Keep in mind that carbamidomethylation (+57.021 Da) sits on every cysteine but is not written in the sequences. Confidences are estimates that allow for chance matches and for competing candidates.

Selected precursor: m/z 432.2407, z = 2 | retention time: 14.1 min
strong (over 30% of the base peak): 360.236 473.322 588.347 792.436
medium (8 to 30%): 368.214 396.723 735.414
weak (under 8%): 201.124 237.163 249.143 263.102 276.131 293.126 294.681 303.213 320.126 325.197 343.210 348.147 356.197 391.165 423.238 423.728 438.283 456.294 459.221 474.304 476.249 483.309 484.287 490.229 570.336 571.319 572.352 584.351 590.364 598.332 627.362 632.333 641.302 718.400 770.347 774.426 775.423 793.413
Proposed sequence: AGFDIGKR, 0.99
Monoisotopic mass: 862.4661 Da | Explained intensity: 91% | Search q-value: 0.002 | Precursor neutral mass: 862.467 Da
Annotation: 303.213 = y2; 360.236 = y3; 473.322 = y4; 237.163 = y4++; 588.347 = y5; 294.681 = y5++; 735.414 = y6; 368.214 = y6++; 792.436 = y7; 396.723 = y7++; 276.131 = b3; 391.165 = b4; 343.210 = y3-NH3; 456.294 = y4-NH3; 570.336 = y5-H2O; 571.319 = y5-NH3; 718.400 = y6-NH3; 774.426 = y7-H2O; 775.423 = y7-NH3; 423.238 = parent-H2O++; 423.728 = parent-NH3++; 263.102 = int FD; 320.126 = int GFD

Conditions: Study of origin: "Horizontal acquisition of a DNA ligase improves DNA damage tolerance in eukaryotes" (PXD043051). Source organism: Adineta vaga. The proteins had been digested by trypsin. For these measurements the instrument was timsTOF Pro.